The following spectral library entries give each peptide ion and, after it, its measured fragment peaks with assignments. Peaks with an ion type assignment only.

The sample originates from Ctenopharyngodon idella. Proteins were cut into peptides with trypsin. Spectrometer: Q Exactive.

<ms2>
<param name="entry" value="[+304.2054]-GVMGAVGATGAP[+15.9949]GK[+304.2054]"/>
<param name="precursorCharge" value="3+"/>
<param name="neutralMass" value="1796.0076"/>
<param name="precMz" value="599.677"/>
<productMz>104.05 157.10 159.08 212.10 230.11 305.21 311.20 362.23 433.30 451.31 461.30 508.34 530.30 592.34 621.38 649.36 692.41 720.40 749.44 819.47 876.48 947.52</productMz>
<ab>12 12 10 23 8 22 59 19 12 49 33 36 7 16 98 42 20 100 16 33 31 10</ab>
<label>"imm(M)" "internal VG" "internal TG" "internal GAT-H2O" "internal GAT" "intact tag" "y3(2+)" "b1" "a2" "y1" "b2" "y2" "y9-H2O(2+)" "b3" "y3" "b4" "y4" "b5" "y5" "b6" "b7" "b8"</label>
</ms2>
ID confidence: fairly high, 90%

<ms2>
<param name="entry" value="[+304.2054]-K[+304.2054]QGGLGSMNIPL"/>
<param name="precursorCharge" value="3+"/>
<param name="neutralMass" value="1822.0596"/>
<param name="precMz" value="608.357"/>
<productMz>101.07 104.05 229.15 369.26 433.29 461.79 490.31 575.36 618.88 675.38 675.89 684.39 737.50 741.42</productMz>
<ab>2 11 100 3 4 3 7 9 19 4 4 3 4 33</ab>
<label>"imm(Q)" "imm(M)" "y2" "b1(2+)" "b2(2+)" "b3(2+)" "b4(2+)" "b6(2+)" "b7(2+)" "b8-H2O(2+)" "b8-NH3(2+)" "b8(2+)" "b1" "b9(2+)"</label>
</ms2>
ID confidence: high, 99%

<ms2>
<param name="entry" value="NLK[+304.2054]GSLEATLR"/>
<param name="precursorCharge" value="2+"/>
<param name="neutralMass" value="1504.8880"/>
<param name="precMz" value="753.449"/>
<productMz>158.09 175.12 200.14 271.18 288.20 460.29 589.33 639.88 660.43 702.41 744.44 744.93 789.44 846.47 1046.62</productMz>
<ab>7 95 12 17 9 39 22 10 7 19 6 23 29 100 7</ab>
<label>"y1-NH3" "y1" "a2" "y2-NH3" "y2" "y4" "y5" "y9(2+)" "b3" "y6" "parent-H2O(2+)" "parent-NH3(2+)" "y7" "y8" "b7"</label>
</ms2>
ID confidence: high, 99%

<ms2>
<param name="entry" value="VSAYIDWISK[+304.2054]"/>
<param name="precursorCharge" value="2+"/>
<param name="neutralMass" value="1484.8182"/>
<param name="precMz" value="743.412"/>
<productMz>136.08 159.09 159.11 169.10 187.11 207.11 235.11 240.13 249.16 258.14 274.12 277.15 302.11 305.21 322.14 415.20 421.21 451.31 538.35 651.43 837.51 952.54 1065.61</productMz>
<ab>100 23 4 49 17 25 18 81 19 30 5 9 15 13 25 9 11 48 82 36 19 29 11</ab>
<label>"imm(Y)" "imm(W)" "a2" "b2-H2O" "b2" "internal AY-CO" "internal AY" "b3-H2O" "internal YI-CO" "b3" "internal DW-CO" "internal YI" "internal DW" "intact tag" "internal SAY" "internal IDW" "b4" "y1" "y2" "y3" "y4" "y5" "y6"</label>
</ms2>
ID confidence: high, 99%